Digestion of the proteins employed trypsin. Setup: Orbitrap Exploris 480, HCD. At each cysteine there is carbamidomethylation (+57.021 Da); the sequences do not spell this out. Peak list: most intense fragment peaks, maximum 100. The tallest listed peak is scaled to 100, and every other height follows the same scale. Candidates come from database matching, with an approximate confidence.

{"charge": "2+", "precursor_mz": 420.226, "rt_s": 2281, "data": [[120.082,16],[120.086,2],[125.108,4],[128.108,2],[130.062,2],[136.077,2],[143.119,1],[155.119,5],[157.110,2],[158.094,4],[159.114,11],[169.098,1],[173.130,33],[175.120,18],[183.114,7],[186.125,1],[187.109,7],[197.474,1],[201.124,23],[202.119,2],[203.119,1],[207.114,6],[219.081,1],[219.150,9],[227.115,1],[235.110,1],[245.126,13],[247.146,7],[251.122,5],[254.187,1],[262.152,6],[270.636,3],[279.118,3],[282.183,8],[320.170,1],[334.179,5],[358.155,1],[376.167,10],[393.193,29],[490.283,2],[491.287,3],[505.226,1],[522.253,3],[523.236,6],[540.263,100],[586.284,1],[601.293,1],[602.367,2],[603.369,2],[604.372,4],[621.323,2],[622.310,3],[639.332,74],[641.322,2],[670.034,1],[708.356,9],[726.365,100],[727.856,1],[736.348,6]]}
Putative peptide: LSVFMSR
Confidence in the match: 99%
Other contenders: nothing close
Modified residues: none | Formula: C37H62N10O10S | Calculated monoisotopic mass: 838.4371 Da | Intensity explained: 90% | Backbone bonds with an ion: 6 of 6 | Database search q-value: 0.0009
Labelled peaks:
  120.082 imm F
  157.110 y1-18
  158.094 y1-17
  159.114 int. SV-28
  169.098 int. SV-18
  173.130 a2
  175.120 y1
  183.114 b2-18
  187.109 int. SV
  201.124 b2
  219.081 int. MS
  219.150 int. VF-28
  245.126 y2-17
  247.146 int. VF
  251.122 int. FM-28
  262.152 y2
  270.636 y4^2
  279.118 int. FM
  282.183 b3-18
  320.170 y5^2
  334.179 int. SVF
  376.167 y3-17
  393.193 y3
  522.253 y4-18
  523.236 y4-17
  540.263 y4
  621.323 y5-18
  622.310 y5-17
  639.332 y5
  708.356 y6-18
  726.365 y6